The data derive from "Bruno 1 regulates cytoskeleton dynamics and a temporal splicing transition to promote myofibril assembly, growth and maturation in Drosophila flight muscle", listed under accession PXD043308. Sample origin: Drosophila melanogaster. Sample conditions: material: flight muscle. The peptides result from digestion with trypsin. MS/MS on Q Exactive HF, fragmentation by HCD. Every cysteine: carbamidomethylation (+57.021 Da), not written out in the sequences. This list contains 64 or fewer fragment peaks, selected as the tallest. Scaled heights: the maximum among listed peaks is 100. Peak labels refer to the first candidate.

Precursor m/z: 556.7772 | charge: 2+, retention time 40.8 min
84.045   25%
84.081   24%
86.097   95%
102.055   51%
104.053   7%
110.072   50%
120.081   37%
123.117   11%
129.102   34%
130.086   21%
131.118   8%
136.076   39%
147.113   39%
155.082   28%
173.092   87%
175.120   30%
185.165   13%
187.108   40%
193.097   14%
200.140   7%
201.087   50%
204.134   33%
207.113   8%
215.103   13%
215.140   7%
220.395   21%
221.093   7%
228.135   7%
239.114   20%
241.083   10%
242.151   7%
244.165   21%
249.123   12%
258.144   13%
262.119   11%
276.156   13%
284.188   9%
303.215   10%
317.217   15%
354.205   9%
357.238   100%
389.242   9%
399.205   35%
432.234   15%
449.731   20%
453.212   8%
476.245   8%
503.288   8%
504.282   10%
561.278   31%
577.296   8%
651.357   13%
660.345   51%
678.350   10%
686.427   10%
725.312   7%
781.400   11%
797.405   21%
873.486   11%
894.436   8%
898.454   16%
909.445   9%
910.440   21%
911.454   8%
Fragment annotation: y1 (175.120); y3 (432.234); y4 (561.278); y5 (660.345); y6 (797.405); y6 2+ (399.205); y7 (898.454); y7 2+ (449.731); b2 (215.103); b4 (453.212); a2 (187.108); immonium E-H2O (84.045); immonium E (102.055); immonium H (110.072)
Leading candidate: DVTHVEWAR
Estimated confidence: confident
Modifications: none
Molecular formula: C49H73N15O15
Calculated monoisotopic mass: 1111.5411 Da
Intensity explained: 29%
Cleavages seen: 6 of 8
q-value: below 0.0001
Protein match: Adenylyl cyclase-associated protein (capt, Q9VPX6)
Protein's organism: Drosophila melanogaster
Stretches of unproven order: D1-V2, W7-A8